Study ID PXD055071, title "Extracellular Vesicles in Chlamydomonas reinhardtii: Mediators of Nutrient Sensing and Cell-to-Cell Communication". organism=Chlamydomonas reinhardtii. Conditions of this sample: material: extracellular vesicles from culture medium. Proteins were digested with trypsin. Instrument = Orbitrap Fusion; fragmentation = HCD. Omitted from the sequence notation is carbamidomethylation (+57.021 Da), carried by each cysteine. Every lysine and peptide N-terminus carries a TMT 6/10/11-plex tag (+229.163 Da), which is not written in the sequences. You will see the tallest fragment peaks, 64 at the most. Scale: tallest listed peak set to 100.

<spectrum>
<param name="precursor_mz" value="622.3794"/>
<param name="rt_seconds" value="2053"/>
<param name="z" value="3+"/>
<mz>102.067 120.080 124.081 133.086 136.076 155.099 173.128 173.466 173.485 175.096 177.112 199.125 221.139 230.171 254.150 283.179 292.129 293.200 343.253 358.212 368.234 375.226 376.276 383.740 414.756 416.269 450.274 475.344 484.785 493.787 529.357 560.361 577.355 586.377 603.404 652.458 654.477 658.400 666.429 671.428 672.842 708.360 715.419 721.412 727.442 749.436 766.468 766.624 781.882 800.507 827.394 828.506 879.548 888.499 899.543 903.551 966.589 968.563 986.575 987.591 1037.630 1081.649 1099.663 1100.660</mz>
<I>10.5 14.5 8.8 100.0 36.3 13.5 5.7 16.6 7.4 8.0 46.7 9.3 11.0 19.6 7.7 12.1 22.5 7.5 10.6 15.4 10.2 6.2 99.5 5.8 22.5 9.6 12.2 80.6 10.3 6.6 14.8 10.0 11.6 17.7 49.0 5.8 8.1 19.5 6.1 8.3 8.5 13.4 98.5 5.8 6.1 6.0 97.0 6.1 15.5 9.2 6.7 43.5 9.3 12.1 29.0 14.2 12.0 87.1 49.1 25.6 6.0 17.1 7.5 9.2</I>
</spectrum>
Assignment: SVIEGLASIYQVK
Probability correct: 0.99
PTMs: only the fixed ones
Elemental formula: C80[13C]8H147N17[15N]2O24
Calculated mass: 1864.1075 Da
Mass error: +4.7 ppm
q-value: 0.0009
Source protein: Protein kinase domain-containing protein (CHLRE_17g707800v5, A0A2K3CPE6)
Protein positions: 68-80
Taxon: Chlamydomonas reinhardtii
Assignments: 136.076 [imm Y], 230.171 [intact tag], 292.129 [internal YQ], 375.226 [y4-17^2+], 376.276 [y1], 383.740 [y4^2+], 416.269 [b2], 475.344 [y2], 529.357 [b3], 586.377 [y3-17], 603.404 [y3], 658.400 [b4], 715.419 [b5], 749.436 [y4-17], 766.468 [y4], 800.507 [a6], 828.506 [b6], 879.548 [y5], 899.543 [b7], 966.589 [y6], 968.563 [b8-18], 986.575 [b8], 1037.630 [y7], 1081.649 [b9-18], 1099.663 [b9], 1100.660 [b9 13C]